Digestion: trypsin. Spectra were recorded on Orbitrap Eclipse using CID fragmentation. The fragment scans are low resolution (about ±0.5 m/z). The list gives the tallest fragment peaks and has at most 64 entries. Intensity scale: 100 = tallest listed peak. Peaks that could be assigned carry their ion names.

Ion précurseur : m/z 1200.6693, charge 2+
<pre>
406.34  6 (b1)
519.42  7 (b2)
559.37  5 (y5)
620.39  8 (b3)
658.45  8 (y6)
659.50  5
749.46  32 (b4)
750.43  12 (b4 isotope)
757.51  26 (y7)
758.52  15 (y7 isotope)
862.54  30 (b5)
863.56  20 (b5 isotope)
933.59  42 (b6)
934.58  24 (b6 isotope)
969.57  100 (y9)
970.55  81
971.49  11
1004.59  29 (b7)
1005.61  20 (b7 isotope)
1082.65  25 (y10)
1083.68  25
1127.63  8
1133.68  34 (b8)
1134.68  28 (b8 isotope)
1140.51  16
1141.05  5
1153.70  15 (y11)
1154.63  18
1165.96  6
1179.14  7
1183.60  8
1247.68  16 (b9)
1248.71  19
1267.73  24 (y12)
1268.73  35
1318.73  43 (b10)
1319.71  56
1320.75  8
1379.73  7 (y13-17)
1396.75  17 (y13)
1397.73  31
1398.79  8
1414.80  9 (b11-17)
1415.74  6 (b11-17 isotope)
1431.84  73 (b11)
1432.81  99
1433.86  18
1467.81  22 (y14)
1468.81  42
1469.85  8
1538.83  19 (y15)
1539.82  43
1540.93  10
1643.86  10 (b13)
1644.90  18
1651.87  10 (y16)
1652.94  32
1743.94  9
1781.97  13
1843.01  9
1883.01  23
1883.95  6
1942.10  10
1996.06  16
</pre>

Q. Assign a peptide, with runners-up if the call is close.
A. [TMTpro]-TITELAAENALPDVVVADVR, probability 0.99

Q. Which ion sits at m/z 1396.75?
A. The annotation at m/z 1396.75 is y13, which stands for the last 13 residues (ENALPDVVVADVR), charge 1+.

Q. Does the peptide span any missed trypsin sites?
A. The peptide contains none.